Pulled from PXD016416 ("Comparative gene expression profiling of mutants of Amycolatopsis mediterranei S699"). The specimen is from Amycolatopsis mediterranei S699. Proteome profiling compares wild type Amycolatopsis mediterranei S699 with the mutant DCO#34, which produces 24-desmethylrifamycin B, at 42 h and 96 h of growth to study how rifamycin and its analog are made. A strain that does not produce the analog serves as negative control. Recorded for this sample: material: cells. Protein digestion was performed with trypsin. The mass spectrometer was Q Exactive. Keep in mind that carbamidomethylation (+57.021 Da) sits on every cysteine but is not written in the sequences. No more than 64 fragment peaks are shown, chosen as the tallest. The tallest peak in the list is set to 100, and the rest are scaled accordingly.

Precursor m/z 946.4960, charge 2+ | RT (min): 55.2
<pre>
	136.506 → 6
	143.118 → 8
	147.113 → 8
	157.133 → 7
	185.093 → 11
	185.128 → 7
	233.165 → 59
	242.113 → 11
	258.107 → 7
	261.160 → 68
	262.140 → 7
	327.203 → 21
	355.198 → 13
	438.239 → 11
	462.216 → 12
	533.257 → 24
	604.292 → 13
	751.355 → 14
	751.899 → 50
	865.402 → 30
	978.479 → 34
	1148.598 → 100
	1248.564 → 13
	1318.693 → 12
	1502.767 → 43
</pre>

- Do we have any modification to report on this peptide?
  No reportable modification.

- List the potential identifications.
  * LFEPSGIGLLNFAAAEDK | confident

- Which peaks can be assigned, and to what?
  y1 = 147.113 | internal-PS = 185.093 | a2 = 233.165 | internal-PSG = 242.113 | b2 = 261.160 | y2 = 262.140 | internal-PSGI = 355.198 | y4 = 462.216 | y5 = 533.257 | y6 = 604.292 | y7 = 751.355 | y15++ = 751.899 | y8 = 865.402 | y9 = 978.479 | y11 = 1148.598 | y13 = 1318.693 | y15 = 1502.767

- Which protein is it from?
  Glycine/betaine ABC transporter periplasmic protein (RAM_02250, A0A9R0NQU1), residues 124 to 141.

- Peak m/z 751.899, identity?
  You are looking at y15++ at m/z 751.899, which corresponds to the last 15 residues (PSGIGLLNFAAAEDK), charge 2+.